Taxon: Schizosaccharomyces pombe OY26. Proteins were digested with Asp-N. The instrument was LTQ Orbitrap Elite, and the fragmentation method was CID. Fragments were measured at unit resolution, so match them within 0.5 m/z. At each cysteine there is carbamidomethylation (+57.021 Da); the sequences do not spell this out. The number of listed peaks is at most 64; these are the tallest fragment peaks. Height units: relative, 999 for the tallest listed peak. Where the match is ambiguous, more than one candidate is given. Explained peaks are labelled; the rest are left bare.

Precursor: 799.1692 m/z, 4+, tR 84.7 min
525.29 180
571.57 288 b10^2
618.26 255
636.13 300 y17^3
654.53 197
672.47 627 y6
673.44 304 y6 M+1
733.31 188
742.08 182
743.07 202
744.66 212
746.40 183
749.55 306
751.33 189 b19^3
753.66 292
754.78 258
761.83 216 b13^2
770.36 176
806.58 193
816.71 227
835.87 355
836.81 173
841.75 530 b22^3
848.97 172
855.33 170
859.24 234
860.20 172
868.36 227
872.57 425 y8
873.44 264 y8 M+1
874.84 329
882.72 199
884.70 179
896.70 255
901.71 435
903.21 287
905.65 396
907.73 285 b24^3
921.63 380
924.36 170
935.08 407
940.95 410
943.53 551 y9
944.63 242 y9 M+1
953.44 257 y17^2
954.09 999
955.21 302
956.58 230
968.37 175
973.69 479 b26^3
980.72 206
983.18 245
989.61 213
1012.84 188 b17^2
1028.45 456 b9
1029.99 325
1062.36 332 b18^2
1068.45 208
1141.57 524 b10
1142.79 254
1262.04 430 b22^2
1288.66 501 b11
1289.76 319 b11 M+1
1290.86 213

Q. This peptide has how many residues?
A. Number of residues: 28.

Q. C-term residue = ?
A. It is glutamate (E).

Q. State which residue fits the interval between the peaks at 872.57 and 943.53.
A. The peaks are 70.96 apart, matching alanine (A) with residue mass 71.04.

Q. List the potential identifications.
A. DSNTIREVLLFPHM[+15.9949]KPEVQAAEPTVVKE
Certainty: 0.99

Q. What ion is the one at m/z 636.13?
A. The identity of the m/z 636.13 peak is y17^3: the last 17 residues (PHMKPEVQAAEPTVVKE), charge 3+.

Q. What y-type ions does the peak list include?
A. y6, y8, y9 and y17.

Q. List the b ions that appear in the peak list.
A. b9, b10, b11, b13, b17, b18, b19, b22, b24 and b26.

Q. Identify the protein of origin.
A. Lysine--tRNA ligase, cytoplasmic (krs1, Q9UUE6), residues 564 to 591.